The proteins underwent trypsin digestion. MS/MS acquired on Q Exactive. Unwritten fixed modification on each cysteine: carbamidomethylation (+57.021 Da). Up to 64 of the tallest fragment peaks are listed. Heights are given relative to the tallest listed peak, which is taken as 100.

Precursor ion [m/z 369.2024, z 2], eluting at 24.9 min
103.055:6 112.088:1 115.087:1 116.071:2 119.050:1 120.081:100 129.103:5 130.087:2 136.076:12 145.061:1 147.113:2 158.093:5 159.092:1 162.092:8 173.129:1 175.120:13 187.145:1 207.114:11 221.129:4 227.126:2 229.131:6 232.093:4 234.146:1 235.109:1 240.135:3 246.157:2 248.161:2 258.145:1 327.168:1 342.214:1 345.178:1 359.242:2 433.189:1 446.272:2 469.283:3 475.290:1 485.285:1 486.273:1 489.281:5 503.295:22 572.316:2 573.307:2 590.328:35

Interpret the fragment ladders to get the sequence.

Precursor m/z 369.2024 at 2+ works out to 736.390 Da neutral mass.

We read the y series from the C-terminus, starting from water plus a proton (19.018):
y1 175.120: +156.102 = R
y2 246.157: +71.037 = A
y3 359.242: +113.085 = L/I
y4 446.272: +87.030 = S
y5 503.295: +57.023 = G
y6 590.328: +87.033 = S
From the final y ion to the whole peptide (MH+): 147.07 = F

Matched peptide: FSGSLAR. Calculated mass: 736.387 Da. The ladders do not distinguish L from I.

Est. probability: 99%
Explained peaks:
y1: 175.120
y2: 246.157
y3: 359.242
y4: 446.272
y5: 503.295
y6: 590.328
b2: 235.109
y1-NH3: 158.093
y2-NH3: 229.131
y3-NH3: 342.214
y5-H2O: 485.285
y5-NH3: 486.273
y6-H2O: 572.316
y6-NH3: 573.307
a2: 207.114
SG internal: 145.061
SGS internal: 232.093
GSL-H2O internal: 240.135
GSL internal: 258.145
SGSL internal: 345.178
imm. R-NH3: 112.088
imm. F: 120.081